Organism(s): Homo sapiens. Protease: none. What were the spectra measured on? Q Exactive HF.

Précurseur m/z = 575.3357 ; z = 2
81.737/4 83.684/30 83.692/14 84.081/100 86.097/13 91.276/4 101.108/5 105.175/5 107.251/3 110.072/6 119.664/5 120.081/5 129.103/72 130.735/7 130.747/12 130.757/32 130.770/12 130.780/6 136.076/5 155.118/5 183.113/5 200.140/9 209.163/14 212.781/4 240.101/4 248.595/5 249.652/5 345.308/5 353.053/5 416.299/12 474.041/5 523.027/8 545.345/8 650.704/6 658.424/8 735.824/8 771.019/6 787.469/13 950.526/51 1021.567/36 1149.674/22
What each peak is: 84.081 imm K-NH3, 86.097 imm L/I, 101.108 a1, 136.076 imm Y, 183.113 b2-NH3, 200.140 b2, 416.299 y3, 545.345 y4, 658.424 y5, 787.469 y6, 950.526 y7, 1021.567 y8
Peptide candidates:
#1 KAYEIEKRL (very strong, 99%)
Mods: none
Molecular formula: C52H88N14O15
Mass error: +1.3 ppm
Bonds covered: 6 of 8
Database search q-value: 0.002
Protein: Histone lysine demethylase PHF8 (PHF8, Q9UPP1)
Location: 381-389
Protein's organism: Homo sapiens
Neutral mass: 1148.657 Da
Residues the ladder does not order: K7-L9